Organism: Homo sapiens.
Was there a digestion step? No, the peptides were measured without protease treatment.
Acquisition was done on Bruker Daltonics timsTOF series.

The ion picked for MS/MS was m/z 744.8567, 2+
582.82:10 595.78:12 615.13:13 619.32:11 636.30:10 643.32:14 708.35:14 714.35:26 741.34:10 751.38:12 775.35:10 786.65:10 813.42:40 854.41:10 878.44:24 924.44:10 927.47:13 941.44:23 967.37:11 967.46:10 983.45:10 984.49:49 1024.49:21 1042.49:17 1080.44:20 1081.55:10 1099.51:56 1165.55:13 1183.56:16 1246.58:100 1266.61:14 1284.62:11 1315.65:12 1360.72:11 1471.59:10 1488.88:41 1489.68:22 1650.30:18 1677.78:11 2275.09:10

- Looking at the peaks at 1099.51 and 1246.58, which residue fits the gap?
  Between the peaks lies a gap of 147.07, matching phenylalanine (F), for which the residue mass is 147.07.

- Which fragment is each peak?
  643.32 -> y_5; 714.35 -> y_6; 813.42 -> y_7; 927.47 -> y_8; 984.49 -> y_9; 1099.51 -> y_10; 1246.58 -> y_11; 775.35 -> b_7; 983.45 -> b_9; 1183.56 -> b_11; 1284.62 -> b_12; 967.46 -> y_9-NH3; 1165.55 -> b_11-H2O; 1266.61 -> b_12-H2O

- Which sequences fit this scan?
  EIFDGNVAHISTW
Confidence: confident, 99%

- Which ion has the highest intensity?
  The identity of the m/z 1246.58 peak is y_11: the last 11 residues (FDGNVAHISTW), charge 1+.

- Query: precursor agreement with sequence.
  Error in ppm: -3.8 (calculated m/z 744.8595).